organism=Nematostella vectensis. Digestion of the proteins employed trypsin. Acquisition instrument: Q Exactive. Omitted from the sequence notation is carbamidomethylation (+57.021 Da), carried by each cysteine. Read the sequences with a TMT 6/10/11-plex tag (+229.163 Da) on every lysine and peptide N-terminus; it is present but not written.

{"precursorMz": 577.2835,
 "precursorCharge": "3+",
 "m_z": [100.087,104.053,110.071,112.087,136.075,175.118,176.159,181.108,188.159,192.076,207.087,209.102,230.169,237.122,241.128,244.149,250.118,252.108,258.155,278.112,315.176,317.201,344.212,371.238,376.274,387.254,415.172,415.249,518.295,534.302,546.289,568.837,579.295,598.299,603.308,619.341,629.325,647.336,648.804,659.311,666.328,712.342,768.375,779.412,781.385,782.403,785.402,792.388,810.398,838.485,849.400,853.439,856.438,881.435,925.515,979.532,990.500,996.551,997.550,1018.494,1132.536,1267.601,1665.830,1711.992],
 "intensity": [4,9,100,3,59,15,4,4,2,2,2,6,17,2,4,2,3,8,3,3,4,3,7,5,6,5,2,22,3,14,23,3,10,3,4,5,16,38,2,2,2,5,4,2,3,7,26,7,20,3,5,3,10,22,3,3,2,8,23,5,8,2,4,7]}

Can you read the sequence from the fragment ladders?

Given a precursor m/z of 577.2835 and a charge of 3+, the neutral mass equals 1728.829 Da.

y series, reading in from the C-terminus, initial value water plus a proton (19.018):
y1 175.118: +156.100 = R
y? 598.299: +423.181 = an open gap
y? 712.342: +114.043 = N
y? 849.400: +137.058 = H
Delta mass, final y ion to intact peptide (MH+): 880.44 = an open gap

b series, read from the N-terminus, beginning at a proton (1.007):
b1 344.212: +343.205 = N with the terminal +229.16
b2 415.249: +71.037 = A
b3 546.289: +131.040 = M
b4 647.336: +101.047 = T
b5 810.398: +163.062 = Y
b6 881.435: +71.037 = A
b7 1018.494: +137.059 = H
b8 1132.536: +114.042 = N

Putting the steps together: NAMTYAHN<gap 423.181>R. This is not a full sequence.

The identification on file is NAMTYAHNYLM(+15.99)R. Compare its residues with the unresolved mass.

423.181 Da is YLM(+15.99), whose residues add up to 423.183.
The whole peptide comes to 1728.828 Da, against 1728.829 measured.

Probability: 99%
Marked peaks: 104.053 -> Imm-M, 110.071 -> Imm-H, 112.087 -> Imm-R-17, 136.075 -> Imm-Y, 175.118 -> y(1), 181.108 -> internal-AH-28, 209.102 -> internal-AH, 230.169 -> whole tag, 250.118 -> internal-NY-28, 252.108 -> internal-HN, 258.155 -> y(2)-64, 278.112 -> internal-NY, 344.212 -> b(1), 371.238 -> y(3)-64, 387.254 -> a(2), 415.172 -> internal-HNY, 415.249 -> b(2), 518.295 -> a(3), 534.302 -> y(4)-64, 546.289 -> b(3), 598.299 -> y(4), 619.341 -> a(4), 629.325 -> b(4)-18, 647.336 -> b(4), 712.342 -> y(5), 782.403 -> a(5), 785.402 -> y(6)-64, 792.388 -> b(5)-18, 810.398 -> b(5), 849.400 -> y(6), 853.439 -> a(6), 856.438 -> y(7)-64, 881.435 -> b(6), 990.500 -> a(7), 1018.494 -> b(7), 1132.536 -> b(8)